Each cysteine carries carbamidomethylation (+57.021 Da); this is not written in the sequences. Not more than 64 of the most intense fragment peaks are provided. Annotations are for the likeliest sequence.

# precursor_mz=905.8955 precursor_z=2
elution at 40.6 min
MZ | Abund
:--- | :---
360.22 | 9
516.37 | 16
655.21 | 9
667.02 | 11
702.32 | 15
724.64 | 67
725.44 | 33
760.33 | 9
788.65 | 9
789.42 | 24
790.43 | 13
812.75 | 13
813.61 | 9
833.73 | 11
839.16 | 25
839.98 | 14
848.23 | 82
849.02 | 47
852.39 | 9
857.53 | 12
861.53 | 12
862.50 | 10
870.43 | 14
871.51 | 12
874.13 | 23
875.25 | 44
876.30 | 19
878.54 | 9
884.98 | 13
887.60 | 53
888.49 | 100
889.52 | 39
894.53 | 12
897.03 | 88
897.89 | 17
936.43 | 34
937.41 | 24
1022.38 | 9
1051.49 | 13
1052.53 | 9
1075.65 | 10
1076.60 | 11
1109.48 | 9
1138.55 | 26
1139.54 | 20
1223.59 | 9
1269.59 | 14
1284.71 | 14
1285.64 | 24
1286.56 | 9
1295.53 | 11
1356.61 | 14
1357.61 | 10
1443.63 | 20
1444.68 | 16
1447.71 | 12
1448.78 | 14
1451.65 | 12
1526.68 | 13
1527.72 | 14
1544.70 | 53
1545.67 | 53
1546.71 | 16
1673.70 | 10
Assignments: 360.22 (y3), 516.37 (y5), 702.32 (y6), 789.42 (y7), 936.43 (y8), 1051.49 (y9), 1138.55 (y10), 1269.59 (y11), 1356.61 (y12), 1443.63 (y13), 1544.70 (y14), 1673.70 (y15), 760.33 (b7), 875.25 (b8), 1022.38 (b9), 1109.48 (b10), 1295.53 (b11), 1451.65 (b13), 1526.68 (y14-H2O), 1527.72 (y14-NH3), 655.21 (b6-H2O), 897.03 (p-H2O²⁺), 790.43 (y7 13C), 876.30 (b8 13C), 937.41 (y8 13C), 1052.53 (y9 13C), 1139.54 (y10 13C), 1357.61 (y12 13C), 1444.68 (y13 13C), 1545.67 (y14 13C)
Candidate: HETSSMSDFSWGVANR (high)
Modified residues: none
Elemental formula: C76H111N23O27S
Calculated mass: 1809.7740 Da
Explained intensity: 45%

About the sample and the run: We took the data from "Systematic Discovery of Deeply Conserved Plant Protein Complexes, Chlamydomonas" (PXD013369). The material is from Chlamydomonas reinhardtii. Conditions of this sample: run type: fraction series; material: whole cells; fraction: 50. Proteins were subjected to digestion with trypsin. Spectra were acquired by CID fragmentation. MS2 resolution: low (0.5 m/z tolerance).